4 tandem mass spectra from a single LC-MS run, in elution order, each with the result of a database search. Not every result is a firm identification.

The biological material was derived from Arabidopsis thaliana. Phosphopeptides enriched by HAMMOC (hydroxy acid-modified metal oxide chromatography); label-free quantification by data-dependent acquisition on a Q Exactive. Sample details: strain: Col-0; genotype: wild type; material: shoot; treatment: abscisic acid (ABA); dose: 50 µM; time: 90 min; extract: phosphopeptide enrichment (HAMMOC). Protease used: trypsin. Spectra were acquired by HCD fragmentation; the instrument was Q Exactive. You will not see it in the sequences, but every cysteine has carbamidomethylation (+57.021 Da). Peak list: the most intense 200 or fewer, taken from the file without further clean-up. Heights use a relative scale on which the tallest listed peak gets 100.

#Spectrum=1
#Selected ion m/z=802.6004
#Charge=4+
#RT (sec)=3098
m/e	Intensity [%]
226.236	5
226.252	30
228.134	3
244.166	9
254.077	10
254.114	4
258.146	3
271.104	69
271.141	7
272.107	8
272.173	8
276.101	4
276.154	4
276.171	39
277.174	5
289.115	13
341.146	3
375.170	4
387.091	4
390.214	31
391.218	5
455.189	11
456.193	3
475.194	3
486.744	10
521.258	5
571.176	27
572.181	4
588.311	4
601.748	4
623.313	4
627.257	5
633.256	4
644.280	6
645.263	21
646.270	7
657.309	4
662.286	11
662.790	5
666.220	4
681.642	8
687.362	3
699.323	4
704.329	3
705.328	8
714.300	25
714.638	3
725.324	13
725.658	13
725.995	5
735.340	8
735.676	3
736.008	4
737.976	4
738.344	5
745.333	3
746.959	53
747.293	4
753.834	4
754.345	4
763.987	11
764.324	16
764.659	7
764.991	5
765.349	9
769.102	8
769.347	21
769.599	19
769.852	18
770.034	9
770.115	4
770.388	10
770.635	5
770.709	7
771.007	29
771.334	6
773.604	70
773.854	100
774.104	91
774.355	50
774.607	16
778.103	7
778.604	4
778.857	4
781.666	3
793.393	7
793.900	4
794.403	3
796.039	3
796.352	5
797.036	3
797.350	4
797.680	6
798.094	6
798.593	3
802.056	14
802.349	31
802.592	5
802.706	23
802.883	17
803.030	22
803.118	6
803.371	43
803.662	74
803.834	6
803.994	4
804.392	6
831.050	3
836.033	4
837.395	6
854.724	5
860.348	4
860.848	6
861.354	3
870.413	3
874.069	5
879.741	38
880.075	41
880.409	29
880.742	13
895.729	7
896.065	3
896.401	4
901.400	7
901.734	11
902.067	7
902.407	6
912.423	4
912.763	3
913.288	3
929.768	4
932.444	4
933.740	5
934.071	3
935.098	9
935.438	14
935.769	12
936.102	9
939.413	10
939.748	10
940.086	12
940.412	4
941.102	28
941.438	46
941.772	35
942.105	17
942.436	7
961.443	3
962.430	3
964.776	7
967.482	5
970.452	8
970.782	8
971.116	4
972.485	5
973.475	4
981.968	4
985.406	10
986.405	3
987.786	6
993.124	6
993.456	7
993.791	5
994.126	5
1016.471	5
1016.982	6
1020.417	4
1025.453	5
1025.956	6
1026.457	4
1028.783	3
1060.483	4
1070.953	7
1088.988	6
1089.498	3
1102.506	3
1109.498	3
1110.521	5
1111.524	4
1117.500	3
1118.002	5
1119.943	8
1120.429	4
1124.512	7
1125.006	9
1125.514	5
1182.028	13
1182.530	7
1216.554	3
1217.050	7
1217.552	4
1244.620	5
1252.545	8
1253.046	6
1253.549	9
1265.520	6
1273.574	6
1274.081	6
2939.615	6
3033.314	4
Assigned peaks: 387.091 -> y3 | 571.176 -> y5 | 276.171 -> b2 | 390.214 -> b3 | 588.311 -> b5 | 1244.620 -> b11 | 879.741 -> b24+++ | 941.102 -> b26+++ | 289.115 -> y3-H3PO4 | 778.103 -> p-H3PO4++++ | 798.094 -> p-H2O++++ | 277.174 -> b2 iso1 | 391.218 -> b3 iso1 | 572.181 -> y5 iso1 | 880.075 -> b24+++ iso1 | 880.409 -> b24+++ iso2 | 880.742 -> b24+++ iso3 | 941.438 -> b26+++ iso1 | 941.772 -> b26+++ iso2 | 942.105 -> b26+++ iso3
Best hit: FKNPTPSETELKPEASQAEGNHDEPSS[Phospho]SN [0.35]; else FKNPTPSETELKPEASQAEGNHDEPSSS[Phospho]N [0.25]
The doubt is over which residue is modified.
Neutral mass: 3206.372 Da

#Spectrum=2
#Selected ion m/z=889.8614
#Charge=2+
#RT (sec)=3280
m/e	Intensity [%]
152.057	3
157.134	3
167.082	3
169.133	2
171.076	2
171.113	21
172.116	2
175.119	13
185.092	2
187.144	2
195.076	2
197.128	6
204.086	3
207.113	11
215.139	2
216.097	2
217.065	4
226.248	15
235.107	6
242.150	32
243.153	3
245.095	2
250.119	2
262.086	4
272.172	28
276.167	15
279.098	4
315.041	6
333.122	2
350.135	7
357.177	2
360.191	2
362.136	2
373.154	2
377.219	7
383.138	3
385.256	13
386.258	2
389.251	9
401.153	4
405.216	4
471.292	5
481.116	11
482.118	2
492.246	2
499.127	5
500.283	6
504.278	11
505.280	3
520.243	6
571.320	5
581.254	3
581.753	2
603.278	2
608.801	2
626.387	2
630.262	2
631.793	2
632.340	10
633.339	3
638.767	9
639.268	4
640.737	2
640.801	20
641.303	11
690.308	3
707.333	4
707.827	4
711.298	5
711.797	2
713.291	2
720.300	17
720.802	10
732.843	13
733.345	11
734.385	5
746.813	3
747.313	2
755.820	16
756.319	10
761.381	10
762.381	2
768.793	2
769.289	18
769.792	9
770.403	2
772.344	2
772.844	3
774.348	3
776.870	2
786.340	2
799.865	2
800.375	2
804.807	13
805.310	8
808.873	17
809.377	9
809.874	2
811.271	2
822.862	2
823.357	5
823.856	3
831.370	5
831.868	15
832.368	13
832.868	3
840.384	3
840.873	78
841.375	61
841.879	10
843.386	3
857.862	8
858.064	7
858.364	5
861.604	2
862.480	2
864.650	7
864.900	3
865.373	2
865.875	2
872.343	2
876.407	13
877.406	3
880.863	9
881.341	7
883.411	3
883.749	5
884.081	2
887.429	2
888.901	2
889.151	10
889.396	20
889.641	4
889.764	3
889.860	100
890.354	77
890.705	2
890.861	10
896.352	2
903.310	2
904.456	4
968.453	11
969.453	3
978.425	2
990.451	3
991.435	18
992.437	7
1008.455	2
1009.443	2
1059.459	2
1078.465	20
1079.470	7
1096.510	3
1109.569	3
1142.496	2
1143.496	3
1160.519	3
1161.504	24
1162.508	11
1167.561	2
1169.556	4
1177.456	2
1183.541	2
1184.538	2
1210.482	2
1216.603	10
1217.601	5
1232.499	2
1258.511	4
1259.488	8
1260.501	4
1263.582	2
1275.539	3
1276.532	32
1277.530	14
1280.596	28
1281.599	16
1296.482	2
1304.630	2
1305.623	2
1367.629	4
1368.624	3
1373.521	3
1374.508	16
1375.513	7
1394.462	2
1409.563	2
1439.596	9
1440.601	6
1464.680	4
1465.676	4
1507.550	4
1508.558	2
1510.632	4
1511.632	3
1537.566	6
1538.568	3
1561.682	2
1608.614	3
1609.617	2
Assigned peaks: 175.119 -> y1 | 272.172 -> y2 | 385.256 -> y3 | 500.283 -> y4 | 571.320 -> y5 | 734.385 -> y6 | 968.453 -> y8 | 1096.510 -> y9 | 1183.541 -> y10 | 1280.596 -> y11 | 640.801 -> y11++ | 1367.629 -> y12 | 1464.680 -> y13 | 732.843 -> y13++ | 315.041 -> b2 | 499.127 -> b4 | 811.271 -> b7 | 1394.462 -> b12 | 1507.550 -> b13 | 904.456 -> y8-CH4SO | 1216.603 -> y11-CH4SO | 608.801 -> y11-CH4SO++ | 631.793 -> y11-H2O++ | 217.065 -> b2-H3PO4 | 401.153 -> b4-H3PO4 | 481.116 -> b4-H2O | 713.291 -> b7-H3PO4 | 1296.482 -> b12-H3PO4 | 1409.563 -> b13-H3PO4 | 840.873 -> p-H3PO4++ | 857.862 -> p-CH4SO++ | 880.863 -> p-H2O++ | 881.341 -> p-NH3++ | 889.860 -> p++ | 350.135 -> int. YAD | 386.258 -> y3 iso1 | 482.118 -> b4-H2O iso1 | 641.303 -> y11++ iso1 | 733.345 -> y13++ iso1 | 841.375 -> p-H3PO4++ iso1 | 841.879 -> p-H3PO4++ iso2 | 858.364 -> p-CH4SO++ iso1 | 890.354 -> p++ iso1 | 890.861 -> p++ iso2 | 969.453 -> y8 iso1 | 1184.538 -> y10 iso1 | 1217.601 -> y11-CH4SO iso1 | 1281.599 -> y11 iso1 | 1368.624 -> y12 iso1 | 1465.676 -> y13 iso1 | 1508.558 -> b13 iso1
Best hit: M[Oxidation]S[Phospho]PSPSQSM[Oxidation]YADIPR [0.99]
Elemental formula: C70H112N19O29PS2; Backbone bonds with an ion: 12 of 14; Neutral mass: 1777.708 Da

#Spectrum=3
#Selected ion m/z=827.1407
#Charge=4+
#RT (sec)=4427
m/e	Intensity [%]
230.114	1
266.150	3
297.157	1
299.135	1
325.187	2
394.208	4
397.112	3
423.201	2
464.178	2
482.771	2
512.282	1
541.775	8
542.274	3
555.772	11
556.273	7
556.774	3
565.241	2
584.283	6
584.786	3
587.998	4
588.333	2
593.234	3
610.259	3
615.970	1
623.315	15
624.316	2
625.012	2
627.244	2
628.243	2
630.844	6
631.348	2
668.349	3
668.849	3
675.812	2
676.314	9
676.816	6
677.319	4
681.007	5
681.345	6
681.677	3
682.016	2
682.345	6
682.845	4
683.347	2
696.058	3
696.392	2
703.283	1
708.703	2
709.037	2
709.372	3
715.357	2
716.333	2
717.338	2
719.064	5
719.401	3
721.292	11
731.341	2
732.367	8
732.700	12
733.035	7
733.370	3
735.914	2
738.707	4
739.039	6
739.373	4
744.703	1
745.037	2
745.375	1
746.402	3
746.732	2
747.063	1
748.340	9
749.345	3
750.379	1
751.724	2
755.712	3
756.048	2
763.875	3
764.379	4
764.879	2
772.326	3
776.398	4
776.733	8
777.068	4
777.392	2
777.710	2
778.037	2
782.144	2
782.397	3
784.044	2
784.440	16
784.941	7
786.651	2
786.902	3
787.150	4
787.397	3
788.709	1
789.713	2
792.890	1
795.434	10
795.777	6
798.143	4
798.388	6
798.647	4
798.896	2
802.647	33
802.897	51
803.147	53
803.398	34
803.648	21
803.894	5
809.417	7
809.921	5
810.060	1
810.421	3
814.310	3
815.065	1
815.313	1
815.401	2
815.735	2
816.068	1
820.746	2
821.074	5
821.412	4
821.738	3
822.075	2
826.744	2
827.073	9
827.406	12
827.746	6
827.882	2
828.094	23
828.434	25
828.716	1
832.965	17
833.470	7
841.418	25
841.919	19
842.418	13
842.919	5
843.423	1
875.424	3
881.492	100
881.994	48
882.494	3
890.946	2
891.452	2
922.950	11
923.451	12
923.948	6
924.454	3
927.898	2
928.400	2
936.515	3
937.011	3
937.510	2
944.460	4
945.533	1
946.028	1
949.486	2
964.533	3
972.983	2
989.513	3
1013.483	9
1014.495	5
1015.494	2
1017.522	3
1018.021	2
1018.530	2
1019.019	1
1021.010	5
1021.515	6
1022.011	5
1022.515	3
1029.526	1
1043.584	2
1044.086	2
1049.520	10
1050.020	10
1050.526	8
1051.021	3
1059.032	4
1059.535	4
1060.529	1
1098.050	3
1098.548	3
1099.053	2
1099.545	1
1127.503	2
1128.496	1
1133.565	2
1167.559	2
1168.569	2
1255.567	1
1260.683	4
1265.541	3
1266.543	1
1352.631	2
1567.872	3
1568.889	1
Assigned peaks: 715.357 -> y7 | 764.379 -> y16++ | 792.890 -> y17++ | 841.418 -> y18++ | 922.950 -> y19++ | 1021.010 -> y21++ | 681.007 -> y21+++ | 1049.520 -> y22++ | 1098.050 -> y23++ | 732.367 -> y23+++ | 748.340 -> b8 | 423.201 -> b9++ | 944.460 -> b10 | 1265.541 -> b13 | 809.417 -> y18-CH4SO++ | 890.946 -> y19-CH4SO++ | 1017.522 -> y22-CH4SO++ | 1013.483 -> b11-H3PO4 | 555.772 -> b12-H3PO4++ | 1167.559 -> b13-H3PO4 | 584.283 -> b13-H3PO4++ | 763.875 -> b16-H3PO4++ | 802.647 -> p-H3PO4++++ | 299.135 -> int. SGGP | 556.273 -> b12-H3PO4++ iso1 | 556.774 -> b12-H3PO4++ iso2 | 584.786 -> b13-H3PO4++ iso1 | 681.345 -> y21+++ iso1 | 681.677 -> y21+++ iso2 | 682.016 -> y21+++ iso3 | 732.700 -> y23+++ iso1 | 733.035 -> y23+++ iso2 | 733.370 -> y23+++ iso3 | 749.345 -> b8 iso1 | 764.879 -> y16++ iso1 | 802.897 -> p-H3PO4++++ iso1 | 803.147 -> p-H3PO4++++ iso2 | 803.398 -> p-H3PO4++++ iso3 | 809.921 -> y18-CH4SO++ iso1 | 810.421 -> y18-CH4SO++ iso2 | 841.919 -> y18++ iso1 | 842.418 -> y18++ iso2 | 842.919 -> y18++ iso3 | 891.452 -> y19-CH4SO++ iso1 | 923.451 -> y19++ iso1 | 923.948 -> y19++ iso2 | 924.454 -> y19++ iso3 | 1014.495 -> b11-H3PO4 iso1 | 1015.494 -> b11-H3PO4 iso2 | 1018.021 -> y22-CH4SO++ iso1 | 1018.530 -> y22-CH4SO++ iso2 | 1021.515 -> y21++ iso1 | 1022.011 -> y21++ iso2 | 1022.515 -> y21++ iso3 | 1050.020 -> y22++ iso1 | 1050.526 -> y22++ iso2 | 1051.021 -> y22++ iso3 | 1098.548 -> y23++ iso1 | 1099.053 -> y23++ iso2 | 1099.545 -> y23++ iso3 | 1168.569 -> b13-H3PO4 iso1 | 1266.543 -> b13 iso1
Best hit: RGM[Oxidation]VSSGGPVS[Phospho]PGPVYPGGRPGAGGLM[Oxidation]PGMPGTR [0.80]; else RGM[Oxidation]VSSGGPVS[Phospho]PGPVYPGGRPGAGGLMPGM[Oxidation]PGTR [0.10]
The doubt is over which residue is modified.
Neutral mass: 3304.534 Da

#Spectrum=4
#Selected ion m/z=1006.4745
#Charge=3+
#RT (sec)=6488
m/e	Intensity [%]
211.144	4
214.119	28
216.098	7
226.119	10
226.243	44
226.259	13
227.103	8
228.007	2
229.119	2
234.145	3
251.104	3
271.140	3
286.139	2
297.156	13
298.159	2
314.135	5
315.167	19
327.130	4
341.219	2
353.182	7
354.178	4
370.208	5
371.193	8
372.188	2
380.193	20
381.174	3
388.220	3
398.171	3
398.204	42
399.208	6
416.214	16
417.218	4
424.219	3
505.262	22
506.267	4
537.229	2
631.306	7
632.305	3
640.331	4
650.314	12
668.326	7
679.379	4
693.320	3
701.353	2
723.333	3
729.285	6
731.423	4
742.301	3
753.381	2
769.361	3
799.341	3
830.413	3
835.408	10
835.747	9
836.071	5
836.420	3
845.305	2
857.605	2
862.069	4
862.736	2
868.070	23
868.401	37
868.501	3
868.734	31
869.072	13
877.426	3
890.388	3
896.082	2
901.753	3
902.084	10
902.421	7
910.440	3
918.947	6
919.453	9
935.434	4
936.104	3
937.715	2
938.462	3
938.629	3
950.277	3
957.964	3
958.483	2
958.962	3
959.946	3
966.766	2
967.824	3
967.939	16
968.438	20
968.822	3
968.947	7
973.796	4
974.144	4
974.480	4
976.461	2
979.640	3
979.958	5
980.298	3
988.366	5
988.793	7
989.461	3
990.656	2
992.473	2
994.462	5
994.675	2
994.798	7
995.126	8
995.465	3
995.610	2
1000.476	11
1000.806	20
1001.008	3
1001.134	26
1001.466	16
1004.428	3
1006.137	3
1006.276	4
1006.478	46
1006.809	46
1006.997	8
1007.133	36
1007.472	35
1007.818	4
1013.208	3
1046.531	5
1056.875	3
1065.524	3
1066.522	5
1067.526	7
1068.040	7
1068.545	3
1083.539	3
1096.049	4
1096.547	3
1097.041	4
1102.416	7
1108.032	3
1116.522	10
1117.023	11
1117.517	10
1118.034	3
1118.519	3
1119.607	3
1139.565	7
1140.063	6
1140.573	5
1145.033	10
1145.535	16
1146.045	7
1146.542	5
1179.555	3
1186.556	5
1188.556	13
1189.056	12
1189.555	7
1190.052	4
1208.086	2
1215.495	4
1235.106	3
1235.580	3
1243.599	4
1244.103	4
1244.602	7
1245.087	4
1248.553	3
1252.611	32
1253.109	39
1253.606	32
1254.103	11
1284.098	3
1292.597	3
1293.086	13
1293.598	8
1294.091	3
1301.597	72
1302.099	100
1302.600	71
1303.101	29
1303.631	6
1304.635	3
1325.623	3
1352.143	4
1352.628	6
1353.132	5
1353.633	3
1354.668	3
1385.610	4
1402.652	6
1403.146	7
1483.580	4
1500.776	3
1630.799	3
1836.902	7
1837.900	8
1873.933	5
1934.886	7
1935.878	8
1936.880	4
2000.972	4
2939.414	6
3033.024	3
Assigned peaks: 234.145 -> y2 | 505.262 -> y5 | 729.285 -> y7 | 988.366 -> y10 | 1102.416 -> y11 | 1215.495 -> y12 | 1483.580 -> y14 | 742.301 -> y14++ | 1934.886 -> y18 | 967.939 -> y18++ | 1116.522 -> y21++ | 1145.033 -> y22++ | 1188.556 -> y23++ | 1301.597 -> y25++ | 1352.143 -> y26++ | 901.753 -> y26+++ | 1402.652 -> y27++ | 935.434 -> y27+++ | 214.119 -> b2 | 315.167 -> b3 | 416.214 -> b4 | 1083.539 -> b11 | 631.306 -> y7-H3PO4 | 890.388 -> y10-H3PO4 | 1004.428 -> y11-H3PO4 | 1248.553 -> y13-H3PO4 | 1385.610 -> y14-H3PO4 | 693.320 -> y14-H3PO4++ | 1836.902 -> y18-H3PO4 | 918.947 -> y18-H3PO4++ | 1067.526 -> y21-H3PO4++ | 1096.049 -> y22-H3PO4++ | 1139.565 -> y23-H3PO4++ | 1179.555 -> y23-H2O++ | 1252.611 -> y25-H3PO4++ | 1292.597 -> y25-H2O++ | 1293.086 -> y25-NH3++ | 297.156 -> b3-H2O | 398.204 -> b4-H2O | 1065.524 -> b11-H2O | 1066.522 -> b11-NH3 | 1208.086 -> b24-H3PO4++ | 388.220 -> a4 | 1000.476 -> p-H2O+++ | 1006.478 -> p+++ | 211.144 -> int. IP | 216.098 -> int. NT | 226.119 -> int. PQ | 227.103 -> int. PE | 314.135 -> int. PES | 372.188 -> int. INGS | 298.159 -> b3-H2O iso1 | 399.208 -> b4-H2O iso1 | 417.218 -> b4 iso1 | 506.267 -> y5 iso1 | 632.305 -> y7-H3PO4 iso1 | 902.084 -> y26+++ iso1 | 902.421 -> y26+++ iso2 | 919.453 -> y18-H3PO4++ iso1 | 968.438 -> y18++ iso1 | 968.947 -> y18++ iso2 | 1000.806 -> p-H2O+++ iso1 | 1001.134 -> p-H2O+++ iso2 | 1001.466 -> p-H2O+++ iso3 | 1006.809 -> p+++ iso1 | 1096.547 -> y22-H3PO4++ iso1 | 1097.041 -> y22-H3PO4++ iso2 | 1117.023 -> y21++ iso1 | 1117.517 -> y21++ iso2 | 1140.063 -> y23-H3PO4++ iso1 | 1140.573 -> y23-H3PO4++ iso2 | 1145.535 -> y22++ iso1 | 1146.045 -> y22++ iso2 | 1146.542 -> y22++ iso3 | 1189.056 -> y23++ iso1 | 1189.555 -> y23++ iso2 | 1190.052 -> y23++ iso3 | 1253.109 -> y25-H3PO4++ iso1 | 1253.606 -> y25-H3PO4++ iso2 | 1254.103 -> y25-H3PO4++ iso3 | 1293.598 -> y25-NH3++ iso1 | 1294.091 -> y25-NH3++ iso2 | 1302.099 -> y25++ iso1 | 1302.600 -> y25++ iso2 | 1303.101 -> y25++ iso3 | 1403.146 -> y27++ iso1 | 1837.900 -> y18-H3PO4 iso1 | 1935.878 -> y18 iso1 | 1936.880 -> y18 iso2
Best hit: VNTTPESGPSIPQILHMINGSDGS[Phospho]PSSSK [0.95]
Elemental formula: C123H202N35O49PS; Backbone bonds with an ion: 14 of 28; Neutral mass: 3016.402 Da